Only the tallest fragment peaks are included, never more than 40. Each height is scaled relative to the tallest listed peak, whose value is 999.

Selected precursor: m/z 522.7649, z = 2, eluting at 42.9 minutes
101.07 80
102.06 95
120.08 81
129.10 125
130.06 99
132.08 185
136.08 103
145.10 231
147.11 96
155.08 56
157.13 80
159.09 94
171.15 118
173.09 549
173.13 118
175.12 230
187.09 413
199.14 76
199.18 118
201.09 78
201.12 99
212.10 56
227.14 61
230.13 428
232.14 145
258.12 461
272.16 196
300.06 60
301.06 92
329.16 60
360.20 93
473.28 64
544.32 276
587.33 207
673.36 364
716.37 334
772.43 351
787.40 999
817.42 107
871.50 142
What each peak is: 787.40 y7 | 258.12 b2 | 230.13 a2 | 716.37 y6 | 175.12 y1 | 587.33 y5 | 102.06 imm. E | 159.09 imm. W | 360.20 y3 | 473.28 y4 | 329.16 b3
Best hit: AWAENINAR
Match probability: 0.99
Alternatives: none found
Chemical formula: C45H69N15O14 | Mass error: +0.4 ppm | Bond coverage: 6 of 8 | Precursor neutral mass: 1043.515 Da
Likely interfering peptide: TAVVEGLAQR [z=2] - 173.09 b2 | 272.16 b3 | 544.32 y5 | 673.36 y6 | 772.43 y7 | 871.50 y8

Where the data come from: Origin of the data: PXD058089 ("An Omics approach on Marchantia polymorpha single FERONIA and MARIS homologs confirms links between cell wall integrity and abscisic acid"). The sample is from Marchantia polymorpha. Recorded for this sample: run type: fraction series; material: thallus with rhizoids; pooled conditions: Tak-1, Tak-2, Mpfer-1, Mpmri-1; extract: strong cation exchange fractionation; fraction: SCX fraction 6. Digested with trypsin. Measured on Q Exactive Plus (HCD).